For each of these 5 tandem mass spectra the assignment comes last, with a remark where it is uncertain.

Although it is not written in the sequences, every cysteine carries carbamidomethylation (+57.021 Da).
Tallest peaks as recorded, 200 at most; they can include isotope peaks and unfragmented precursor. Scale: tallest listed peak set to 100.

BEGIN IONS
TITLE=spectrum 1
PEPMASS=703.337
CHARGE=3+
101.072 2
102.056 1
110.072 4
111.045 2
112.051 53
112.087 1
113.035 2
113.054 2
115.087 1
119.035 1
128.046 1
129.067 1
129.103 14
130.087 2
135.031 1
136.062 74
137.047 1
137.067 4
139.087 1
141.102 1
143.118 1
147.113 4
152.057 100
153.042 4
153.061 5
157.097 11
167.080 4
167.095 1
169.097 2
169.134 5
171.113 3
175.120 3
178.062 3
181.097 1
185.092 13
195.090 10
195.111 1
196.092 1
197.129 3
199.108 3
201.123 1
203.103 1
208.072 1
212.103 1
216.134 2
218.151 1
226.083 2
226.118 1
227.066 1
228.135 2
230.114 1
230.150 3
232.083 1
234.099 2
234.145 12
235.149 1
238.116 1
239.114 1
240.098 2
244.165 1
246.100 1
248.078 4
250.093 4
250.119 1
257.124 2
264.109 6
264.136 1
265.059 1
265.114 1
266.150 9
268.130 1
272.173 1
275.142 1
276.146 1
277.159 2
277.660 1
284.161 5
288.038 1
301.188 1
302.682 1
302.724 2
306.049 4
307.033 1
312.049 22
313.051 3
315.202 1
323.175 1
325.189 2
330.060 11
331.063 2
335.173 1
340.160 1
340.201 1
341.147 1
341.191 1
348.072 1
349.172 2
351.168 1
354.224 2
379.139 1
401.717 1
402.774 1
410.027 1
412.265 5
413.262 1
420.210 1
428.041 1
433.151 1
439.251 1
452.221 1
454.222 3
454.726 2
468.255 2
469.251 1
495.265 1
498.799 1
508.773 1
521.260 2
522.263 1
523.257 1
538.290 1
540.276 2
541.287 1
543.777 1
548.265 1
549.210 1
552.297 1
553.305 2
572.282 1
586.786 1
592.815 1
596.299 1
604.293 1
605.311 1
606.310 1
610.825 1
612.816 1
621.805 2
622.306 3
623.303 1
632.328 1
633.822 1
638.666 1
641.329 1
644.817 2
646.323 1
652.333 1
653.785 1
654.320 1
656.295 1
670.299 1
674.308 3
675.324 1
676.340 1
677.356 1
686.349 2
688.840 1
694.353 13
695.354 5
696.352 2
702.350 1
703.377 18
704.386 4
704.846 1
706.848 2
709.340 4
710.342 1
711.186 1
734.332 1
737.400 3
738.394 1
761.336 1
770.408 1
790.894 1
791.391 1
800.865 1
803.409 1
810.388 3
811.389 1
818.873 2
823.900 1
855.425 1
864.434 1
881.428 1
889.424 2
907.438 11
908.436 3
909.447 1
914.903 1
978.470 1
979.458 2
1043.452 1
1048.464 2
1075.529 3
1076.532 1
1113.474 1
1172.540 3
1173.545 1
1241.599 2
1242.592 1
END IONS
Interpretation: SPVQQTKPS(ph)PAPTSTTADSK
Estimated confidence: 0.85
Other contenders: SPVQQT(ph)KPSPAPTSTTADSK (0.15)
The doubt is over which residue is modified.
Intensity explained: 20%
Marked peaks, taking the likeliest candidate: 101.072: imm. Q, 129.103: y1-H2O, 130.087: y1-NH3, 147.113: y1, 157.097: a2, 167.080: b2-H2O, 185.092: b2, 216.134: y2-H2O, 234.145: y2, 235.149: y2 13C, 266.150: b3-H2O, 284.161: b3, 349.172: y3, 420.210: y4, 454.222: y9++, 454.726: y9++ 13C, 468.255: b9-H3PO4++, 521.260: y5, 522.263: y5 13C, 523.257: b5-NH3, 540.276: b5, 552.297: b11-H3PO4++, 604.293: y6-H2O, 622.306: y6, 641.329: b6, 670.299: y13++, 709.340: y7, 710.342: y7 13C, 810.388: y8, 811.389: y8 13C, 889.424: y9-H2O, 907.438: y9, 908.436: y9 13C, 909.447: y9 13C2, 978.470: y10, 1075.529: y11, 1076.532: y11 13C, 1241.599: y13-H3PO4, 1242.592: y13-H3PO4 13C

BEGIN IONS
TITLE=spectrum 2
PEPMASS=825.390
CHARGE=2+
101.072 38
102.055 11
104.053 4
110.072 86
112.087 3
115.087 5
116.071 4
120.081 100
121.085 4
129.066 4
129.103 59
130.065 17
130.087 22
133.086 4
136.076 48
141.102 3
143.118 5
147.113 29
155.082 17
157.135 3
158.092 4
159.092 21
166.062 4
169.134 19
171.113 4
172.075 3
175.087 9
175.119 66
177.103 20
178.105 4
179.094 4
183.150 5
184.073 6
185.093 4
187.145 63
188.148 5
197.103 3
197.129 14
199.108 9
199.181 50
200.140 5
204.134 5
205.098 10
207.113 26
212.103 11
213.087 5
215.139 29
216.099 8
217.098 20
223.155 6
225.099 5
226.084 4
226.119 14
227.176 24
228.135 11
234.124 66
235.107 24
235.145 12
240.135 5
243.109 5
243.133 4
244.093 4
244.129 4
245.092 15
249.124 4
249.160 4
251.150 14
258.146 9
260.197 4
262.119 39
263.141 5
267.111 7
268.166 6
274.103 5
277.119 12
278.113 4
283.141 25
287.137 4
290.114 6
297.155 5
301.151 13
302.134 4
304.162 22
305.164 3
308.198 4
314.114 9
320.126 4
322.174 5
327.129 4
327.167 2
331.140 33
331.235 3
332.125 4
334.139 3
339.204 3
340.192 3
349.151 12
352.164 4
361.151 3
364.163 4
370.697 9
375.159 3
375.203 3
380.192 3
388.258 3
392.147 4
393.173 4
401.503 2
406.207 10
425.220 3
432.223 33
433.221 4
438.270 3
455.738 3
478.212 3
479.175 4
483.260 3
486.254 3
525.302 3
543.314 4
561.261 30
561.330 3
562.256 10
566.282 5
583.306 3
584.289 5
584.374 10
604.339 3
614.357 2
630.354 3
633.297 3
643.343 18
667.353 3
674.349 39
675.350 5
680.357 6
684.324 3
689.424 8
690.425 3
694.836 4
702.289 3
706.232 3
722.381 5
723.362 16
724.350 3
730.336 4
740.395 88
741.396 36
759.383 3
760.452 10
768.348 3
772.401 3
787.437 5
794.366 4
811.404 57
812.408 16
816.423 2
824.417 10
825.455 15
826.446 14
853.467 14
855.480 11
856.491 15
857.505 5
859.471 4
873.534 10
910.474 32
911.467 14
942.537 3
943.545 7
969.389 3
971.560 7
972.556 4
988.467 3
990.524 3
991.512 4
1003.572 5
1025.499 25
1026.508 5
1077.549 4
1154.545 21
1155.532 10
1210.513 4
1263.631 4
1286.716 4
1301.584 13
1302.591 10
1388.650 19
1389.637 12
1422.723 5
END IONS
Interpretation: NFSFEDVHIEGAER
Estimated confidence: 0.90
Other contenders: none close
Intensity explained: 35%
Marked peaks: 102.055: imm. E, 110.072: imm. H, 112.087: imm. R-NH3, 120.081: imm. F, 121.085: imm. F 13C, 158.092: y1-NH3, 175.119: y1, 234.124: a2, 245.092: b2-NH3, 262.119: b2, 287.137: y2-NH3, 304.162: y2, 305.164: y2 13C, 331.140: b3-H2O, 332.125: b3-NH3, 349.151: b3, 352.164: int DVH, 375.203: y3, 380.192: int HIE, 392.147: int FED, 406.207: y7++, 432.223: y4, 455.738: y8++, 478.212: b4-H2O, 479.175: int SFED, 561.261: y5, 674.349: y6, 675.350: y6 13C, 811.404: y7, 812.408: y7 13C, 910.474: y8, 1025.499: y9, 1026.508: y9 13C, 1154.545: y10, 1388.650: y12

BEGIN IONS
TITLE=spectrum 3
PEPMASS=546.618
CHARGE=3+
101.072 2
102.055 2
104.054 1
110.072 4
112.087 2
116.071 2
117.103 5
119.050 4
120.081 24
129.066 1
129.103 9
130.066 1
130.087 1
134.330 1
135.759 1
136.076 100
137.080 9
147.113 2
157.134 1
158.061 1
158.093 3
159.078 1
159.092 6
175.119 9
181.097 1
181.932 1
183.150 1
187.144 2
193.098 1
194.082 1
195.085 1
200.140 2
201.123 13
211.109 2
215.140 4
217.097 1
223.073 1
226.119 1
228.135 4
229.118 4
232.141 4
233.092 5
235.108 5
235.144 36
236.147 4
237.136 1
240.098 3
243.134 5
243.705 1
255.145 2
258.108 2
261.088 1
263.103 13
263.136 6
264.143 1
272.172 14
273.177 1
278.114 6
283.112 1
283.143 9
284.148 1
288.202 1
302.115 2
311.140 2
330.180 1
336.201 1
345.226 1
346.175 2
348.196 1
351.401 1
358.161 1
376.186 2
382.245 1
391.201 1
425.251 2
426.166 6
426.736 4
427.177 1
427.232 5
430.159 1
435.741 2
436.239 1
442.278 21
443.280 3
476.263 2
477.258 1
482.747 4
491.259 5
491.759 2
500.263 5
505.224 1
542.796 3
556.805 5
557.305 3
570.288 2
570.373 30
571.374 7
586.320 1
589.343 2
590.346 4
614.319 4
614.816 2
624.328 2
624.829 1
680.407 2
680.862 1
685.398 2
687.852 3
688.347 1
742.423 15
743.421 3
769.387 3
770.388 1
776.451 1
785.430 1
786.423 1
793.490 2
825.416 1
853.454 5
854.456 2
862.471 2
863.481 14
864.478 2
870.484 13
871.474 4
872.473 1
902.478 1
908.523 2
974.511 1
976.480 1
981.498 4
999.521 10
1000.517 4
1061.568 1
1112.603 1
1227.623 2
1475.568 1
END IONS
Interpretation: YNLYNLATAGREPR
Estimated confidence: 0.90
Other contenders: none close
Intensity explained: 26%
Marked peaks: 102.055: imm. E, 112.087: imm. R-NH3, 136.076: imm. Y, 137.080: imm. Y 13C, 158.093: y1-NH3, 175.119: y1, 255.145: y2-NH3, 261.088: b2-NH3, 272.172: y2, 273.177: y2 13C, 278.114: b2, 391.201: b3, 477.258: y9-NH3++, 542.796: y10++, 624.328: y11++, 624.829: y11++ 13C, 786.423: y7
Probably co-isolated: VYFDIEQGDKPLGR (3+), giving 232.141: y2, 345.226: y3, 442.278: y4, 570.373: y5, 685.398: y6, 742.423: y7, 870.484: y8, 999.521: y9, 1112.603: y10

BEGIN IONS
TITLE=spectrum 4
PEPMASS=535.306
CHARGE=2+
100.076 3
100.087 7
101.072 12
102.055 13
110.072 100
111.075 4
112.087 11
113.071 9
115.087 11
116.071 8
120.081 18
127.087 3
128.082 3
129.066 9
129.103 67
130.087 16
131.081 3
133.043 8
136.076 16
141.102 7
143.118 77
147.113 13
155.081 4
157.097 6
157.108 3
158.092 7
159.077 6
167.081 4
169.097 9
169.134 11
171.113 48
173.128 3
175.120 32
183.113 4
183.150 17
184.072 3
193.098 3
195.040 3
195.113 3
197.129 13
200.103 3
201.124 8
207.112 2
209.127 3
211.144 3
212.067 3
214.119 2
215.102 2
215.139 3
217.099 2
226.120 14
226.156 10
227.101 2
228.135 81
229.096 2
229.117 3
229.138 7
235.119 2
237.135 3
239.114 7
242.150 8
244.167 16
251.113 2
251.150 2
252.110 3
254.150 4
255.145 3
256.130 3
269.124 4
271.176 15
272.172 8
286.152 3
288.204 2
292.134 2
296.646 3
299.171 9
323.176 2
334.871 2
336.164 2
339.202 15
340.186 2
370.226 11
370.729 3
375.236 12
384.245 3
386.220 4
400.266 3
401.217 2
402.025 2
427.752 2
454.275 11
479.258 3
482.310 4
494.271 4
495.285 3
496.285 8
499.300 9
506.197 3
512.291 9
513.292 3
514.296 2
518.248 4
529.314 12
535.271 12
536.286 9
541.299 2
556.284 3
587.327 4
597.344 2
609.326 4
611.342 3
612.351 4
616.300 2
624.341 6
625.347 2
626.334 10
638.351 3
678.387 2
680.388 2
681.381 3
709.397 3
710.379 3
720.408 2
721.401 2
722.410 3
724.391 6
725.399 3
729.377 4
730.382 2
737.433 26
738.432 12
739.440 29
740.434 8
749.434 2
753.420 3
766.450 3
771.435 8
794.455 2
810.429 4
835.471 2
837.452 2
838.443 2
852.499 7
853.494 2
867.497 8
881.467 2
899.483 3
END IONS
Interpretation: LSLFYLGTR
Estimated confidence: 0.60
Other contenders: none close
Marked peaks: 112.087: imm. R-NH3, 120.081: imm. F, 136.076: imm. Y, 157.108: y1-H2O, 158.092: y1-NH3, 173.128: a2, 175.120: y1, 183.113: b2-H2O, 201.124: b2, 609.326: y5, 624.341: b5, 625.347: b5 13C, 737.433: b6, 738.432: b6 13C, 766.450: a7, 794.455: b7

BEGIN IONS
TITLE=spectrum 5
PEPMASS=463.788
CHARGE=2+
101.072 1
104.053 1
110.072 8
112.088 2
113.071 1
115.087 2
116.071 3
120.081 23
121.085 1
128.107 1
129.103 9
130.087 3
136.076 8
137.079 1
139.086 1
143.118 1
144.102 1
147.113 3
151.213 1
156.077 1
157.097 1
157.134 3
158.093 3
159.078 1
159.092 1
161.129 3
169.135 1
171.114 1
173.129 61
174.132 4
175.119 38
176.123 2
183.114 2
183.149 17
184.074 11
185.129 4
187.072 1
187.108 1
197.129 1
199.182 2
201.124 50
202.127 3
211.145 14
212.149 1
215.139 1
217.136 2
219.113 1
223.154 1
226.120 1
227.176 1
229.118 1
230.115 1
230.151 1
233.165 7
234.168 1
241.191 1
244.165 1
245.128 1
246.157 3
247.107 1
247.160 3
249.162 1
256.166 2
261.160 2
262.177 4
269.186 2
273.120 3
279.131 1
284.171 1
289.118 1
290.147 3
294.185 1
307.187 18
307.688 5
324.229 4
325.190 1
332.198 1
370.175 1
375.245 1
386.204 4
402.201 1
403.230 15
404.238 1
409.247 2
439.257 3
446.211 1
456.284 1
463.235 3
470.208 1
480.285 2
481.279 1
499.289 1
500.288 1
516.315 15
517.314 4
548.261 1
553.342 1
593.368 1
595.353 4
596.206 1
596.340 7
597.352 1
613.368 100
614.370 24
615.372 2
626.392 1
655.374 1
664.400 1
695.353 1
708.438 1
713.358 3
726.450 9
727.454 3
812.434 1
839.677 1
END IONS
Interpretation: SLIPLLDR
Estimated confidence: 0.99
Other contenders: none close
Intensity explained: 73%
Marked peaks: 112.088: imm. R-NH3, 158.093: y1-NH3, 173.129: a2, 174.132: a2 13C, 175.119: y1, 176.123: y1 13C, 183.114: b2-H2O, 183.149: int IP-CO, 199.182: int LI-CO, 201.124: b2, 202.127: b2 13C, 211.145: int IP, 212.149: int IP 13C, 227.176: int LI, 229.118: int LD, 273.120: y2-NH3, 290.147: y2, 307.187: y5++, 307.688: y5++ 13C, 324.229: int LIP, 386.204: y3-NH3, 403.230: y3, 439.257: int PLLD, 499.289: y4-NH3, 500.288: y4-NH3 13C, 516.315: y4, 517.314: y4 13C, 595.353: y5-H2O, 596.340: y5-NH3, 613.368: y5, 614.370: y5 13C, 615.372: y5 13C2, 708.438: y6-H2O, 726.450: y6, 727.454: y6 13C

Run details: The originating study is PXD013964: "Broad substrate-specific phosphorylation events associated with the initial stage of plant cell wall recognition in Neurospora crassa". This sample is of Neurospora crassa origin. Enzyme: trypsin. Data were collected on Q Exactive.